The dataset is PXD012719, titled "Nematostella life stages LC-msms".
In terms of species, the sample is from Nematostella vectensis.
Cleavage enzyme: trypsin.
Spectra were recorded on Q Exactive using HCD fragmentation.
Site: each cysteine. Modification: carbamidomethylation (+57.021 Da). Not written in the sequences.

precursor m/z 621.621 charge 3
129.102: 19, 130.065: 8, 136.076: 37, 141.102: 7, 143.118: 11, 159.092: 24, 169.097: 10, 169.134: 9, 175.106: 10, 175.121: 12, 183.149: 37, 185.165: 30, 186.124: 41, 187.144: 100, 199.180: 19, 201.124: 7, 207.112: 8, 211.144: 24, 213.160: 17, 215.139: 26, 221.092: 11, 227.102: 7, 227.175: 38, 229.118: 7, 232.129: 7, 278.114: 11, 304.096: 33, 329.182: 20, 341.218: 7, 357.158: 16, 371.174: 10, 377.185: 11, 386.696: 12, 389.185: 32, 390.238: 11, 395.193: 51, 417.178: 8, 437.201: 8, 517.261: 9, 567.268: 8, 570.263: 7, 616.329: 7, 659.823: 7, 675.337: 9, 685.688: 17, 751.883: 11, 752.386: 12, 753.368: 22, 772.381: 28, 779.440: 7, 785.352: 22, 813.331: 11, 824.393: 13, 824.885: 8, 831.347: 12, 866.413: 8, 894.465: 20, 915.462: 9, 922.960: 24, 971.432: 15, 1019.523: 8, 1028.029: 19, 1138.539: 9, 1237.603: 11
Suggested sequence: YPGAQEFVWSQEEHR, fairly high, 90%
Molecular formula: C84H115N23O26
Calculated monoisotopic mass: 1861.8384 Da
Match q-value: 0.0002
Protein: Transketolase-like pyrimidine-binding domain-containing protein (NEMVEDRAFT_v1g183837, A7RZQ9)
Protein positions: 308-322
Neutral mass: 1861.841 Da
Peak identities: 175.121: y1 +R | 570.263: y4 +EEH | 785.352: y6 +SQ | 971.432: y7 +W | 567.268: y14 3+ | 389.185: b4 | 371.174: b4-H2O | 136.076: immonium Y | 159.092: immonium W